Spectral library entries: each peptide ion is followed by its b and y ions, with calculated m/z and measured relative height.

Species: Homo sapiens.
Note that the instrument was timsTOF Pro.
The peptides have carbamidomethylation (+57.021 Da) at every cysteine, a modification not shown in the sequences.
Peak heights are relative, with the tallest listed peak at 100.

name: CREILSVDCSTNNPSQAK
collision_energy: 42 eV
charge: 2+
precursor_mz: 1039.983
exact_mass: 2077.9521
MZ: [559.266, 946.459, 973.477, 1106.490, 1133.508]
height: [98, 100, 63, 24, 83]
ann: ["b4", "y9", "b8", "y10", "b9"]

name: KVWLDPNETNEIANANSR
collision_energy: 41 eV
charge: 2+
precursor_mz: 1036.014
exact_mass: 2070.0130
MZ: [376.194, 527.334, 642.361, 745.395, 1429.667]
height: [100, 79, 51, 19, 21]
ann: ["y3", "b4", "b5", "y7", "y13"]

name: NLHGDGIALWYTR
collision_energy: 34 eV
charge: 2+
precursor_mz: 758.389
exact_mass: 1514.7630
MZ: [276.167, 365.193, 422.215, 439.230, 537.242, 594.263, 625.309, 707.347, 738.393, 778.384, 809.430, 891.468, 922.515, 979.536, 1077.548, 1094.563, 1151.584, 1288.643]
height: [27, 100, 37, 57, 80, 41, 56, 66, 57, 12, 29, 27, 48, 36, 24, 80, 71, 32]
ann: ["y2", "b3", "b4", "y3", "b5", "b6", "y4", "b7", "y5", "b8", "y6", "b9", "y7", "y8", "b10", "y9", "y10", "y11"]

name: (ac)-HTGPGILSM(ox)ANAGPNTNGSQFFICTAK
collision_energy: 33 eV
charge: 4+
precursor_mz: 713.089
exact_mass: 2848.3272
MZ: [296.660, 319.198, 370.194, 479.228, 492.220, 507.758, 512.250, 551.273, 592.312, 605.304, 718.388, 739.381, 886.449, 918.421, 1014.508, 1101.540, 1137.536, 1158.561, 1256.602]
height: [25, 26, 20, 67, 4, 20, 53, 19, 42, 26, 11, 100, 54, 25, 25, 18, 20, 17, 9]
ann: ["y5^2", "y3", "y6^2", "y4", "b5", "y8^2", "b10^2", "y9^2", "y5", "b6", "b7", "y6", "y7", "b19^2", "y8", "y9", "b11", "y10", "y24^2"]

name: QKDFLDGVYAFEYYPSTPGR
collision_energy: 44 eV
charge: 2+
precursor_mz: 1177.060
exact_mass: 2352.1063
MZ: [329.193, 372.188, 519.256, 614.326, 747.367, 777.389, 903.457, 940.452, 1066.520, 1069.495, 1216.563, 1450.664, 1606.754]
height: [55, 62, 36, 84, 53, 100, 33, 78, 77, 30, 33, 44, 48]
ann: ["y3", "b3", "b4", "y6", "b6", "y7", "b8", "y8", "b9", "y9", "y10", "y12", "y14"]

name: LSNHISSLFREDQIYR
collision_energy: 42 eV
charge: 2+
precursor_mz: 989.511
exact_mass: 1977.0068
MZ: [451.266, 579.325, 694.352, 1399.696, 1413.712]
height: [99, 26, 100, 12, 47]
ann: ["y3", "y4", "y5", "b12", "y11"]

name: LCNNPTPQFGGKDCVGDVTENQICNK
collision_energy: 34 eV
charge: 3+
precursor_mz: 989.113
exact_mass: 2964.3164
MZ: [261.156, 274.122, 421.186, 502.208, 503.735, 534.270, 662.329, 688.827, 700.308, 844.880, 905.415, 925.420, 947.425, 980.438, 1006.462, 1020.959, 1030.962, 1072.488, 1105.531, 1232.565, 1273.076, 1277.579, 1346.608]
height: [57, 51, 74, 25, 75, 51, 100, 12, 65, 67, 18, 15, 17, 62, 35, 75, 81, 44, 67, 58, 65, 15, 85]
ann: ["y2", "b2", "y3", "b4", "y8^2", "y4", "y5", "y12^2", "b6", "b15^2", "y7", "b8", "y17^2", "b18^2", "y8", "y18^2", "b19^2", "b9", "y9", "y22^2", "b23^2", "y11", "y24^2"]

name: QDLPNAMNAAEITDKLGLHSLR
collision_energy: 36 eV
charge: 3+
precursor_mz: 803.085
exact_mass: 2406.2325
MZ: [244.093, 357.177, 375.235, 454.230, 462.293, 512.294, 568.273, 682.399, 691.394, 726.912, 795.484, 819.452, 920.491, 923.578, 948.480, 977.512, 1026.039, 1082.581, 1139.653, 1268.594]
height: [27, 71, 32, 86, 100, 30, 56, 77, 70, 42, 25, 26, 92, 56, 55, 21, 70, 25, 13, 49]
ann: ["b2", "b3", "y3", "b4", "y8^2", "y4", "b5", "y6", "y12^2", "y13^2", "y7", "y15^2", "y17^2", "y8", "b18^2", "y18^2", "y19^2", "y20^2", "y10", "b12"]

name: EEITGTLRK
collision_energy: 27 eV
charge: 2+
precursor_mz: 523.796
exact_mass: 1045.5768
MZ: [259.092, 372.177, 416.298, 473.224, 517.346, 530.246, 574.367, 631.293, 675.415, 788.499, 900.479, 917.541]
height: [30, 16, 32, 29, 37, 17, 58, 41, 100, 24, 22, 36]
ann: ["b2", "b3", "y3", "b4", "y4", "b5", "y5", "b6", "y6", "y7", "b8", "y8"]

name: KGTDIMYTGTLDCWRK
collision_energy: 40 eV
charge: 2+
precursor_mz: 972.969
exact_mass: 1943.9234
MZ: [402.198, 515.282, 649.324, 809.386, 910.434, 1035.504, 1181.587, 1296.614, 1299.615]
height: [85, 17, 14, 45, 100, 82, 45, 73, 74]
ann: ["b4", "b5", "y4", "b7", "b8", "y8", "b11", "b12", "y10"]